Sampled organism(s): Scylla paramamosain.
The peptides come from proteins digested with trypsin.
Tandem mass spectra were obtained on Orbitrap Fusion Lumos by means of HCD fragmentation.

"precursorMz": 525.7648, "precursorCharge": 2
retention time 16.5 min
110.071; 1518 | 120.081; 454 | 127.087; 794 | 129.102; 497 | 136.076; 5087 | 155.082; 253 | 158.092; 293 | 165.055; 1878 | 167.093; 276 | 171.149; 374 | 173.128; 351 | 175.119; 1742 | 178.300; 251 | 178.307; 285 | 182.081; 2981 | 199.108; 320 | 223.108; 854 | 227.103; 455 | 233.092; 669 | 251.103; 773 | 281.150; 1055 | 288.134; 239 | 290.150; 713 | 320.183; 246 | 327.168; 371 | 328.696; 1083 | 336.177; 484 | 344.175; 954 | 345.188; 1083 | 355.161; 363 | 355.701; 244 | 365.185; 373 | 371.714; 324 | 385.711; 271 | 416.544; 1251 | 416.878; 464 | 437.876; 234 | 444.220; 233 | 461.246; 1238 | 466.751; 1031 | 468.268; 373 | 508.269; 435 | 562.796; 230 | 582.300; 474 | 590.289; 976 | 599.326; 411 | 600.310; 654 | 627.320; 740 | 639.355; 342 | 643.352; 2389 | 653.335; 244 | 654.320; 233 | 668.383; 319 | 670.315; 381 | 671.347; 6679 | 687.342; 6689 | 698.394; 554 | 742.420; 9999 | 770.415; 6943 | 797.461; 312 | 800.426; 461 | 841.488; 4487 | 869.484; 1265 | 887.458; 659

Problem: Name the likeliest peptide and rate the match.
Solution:
  YSIPEQSAR	confident

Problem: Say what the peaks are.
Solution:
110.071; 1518 unknown | 120.081; 454 unknown | 127.087; 794 unknown | 129.102; 497 unknown | 136.076; 5087 immonium Y | 155.082; 253 unknown | 158.092; 293 y1-NH3 | 165.055; 1878 unknown | 167.093; 276 unknown | 171.149; 374 unknown | 173.128; 351 unknown | 175.119; 1742 y1 | 178.300; 251 unknown | 178.307; 285 unknown | 182.081; 2981 unknown | 199.108; 320 unknown | 223.108; 854 a2 | 227.103; 455 unknown | 233.092; 669 b2-H2O | 251.103; 773 b2 | 281.150; 1055 unknown | 288.134; 239 unknown | 290.150; 713 unknown | 320.183; 246 unknown | 327.168; 371 unknown | 328.696; 1083 unknown | 336.177; 484 unknown | 344.175; 954 y6²⁺ | 345.188; 1083 unknown | 355.161; 363 int PEQ | 355.701; 244 unknown | 365.185; 373 unknown | 371.714; 324 unknown | 385.711; 271 unknown | 416.544; 1251 unknown | 416.878; 464 unknown | 437.876; 234 unknown | 444.220; 233 y4-NH3 | 461.246; 1238 unknown | 466.751; 1031 unknown | 468.268; 373 unknown | 508.269; 435 unknown | 562.796; 230 unknown | 582.300; 474 unknown | 590.289; 976 unknown | 599.326; 411 unknown | 600.310; 654 unknown | 627.320; 740 unknown | 639.355; 342 unknown | 643.352; 2389 unknown | 653.335; 244 unknown | 654.320; 233 unknown | 668.383; 319 unknown | 670.315; 381 y6-NH3 | 671.347; 6679 unknown | 687.342; 6689 y6 | 698.394; 554 unknown | 742.420; 9999 unknown | 770.415; 6943 unknown | 797.461; 312 unknown | 800.426; 461 y7 | 841.488; 4487 unknown | 869.484; 1265 unknown | 887.458; 659 y8

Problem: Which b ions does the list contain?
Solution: b2.

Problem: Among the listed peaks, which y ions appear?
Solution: y1, y6, y7 and y8.

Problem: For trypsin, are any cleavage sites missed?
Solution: No.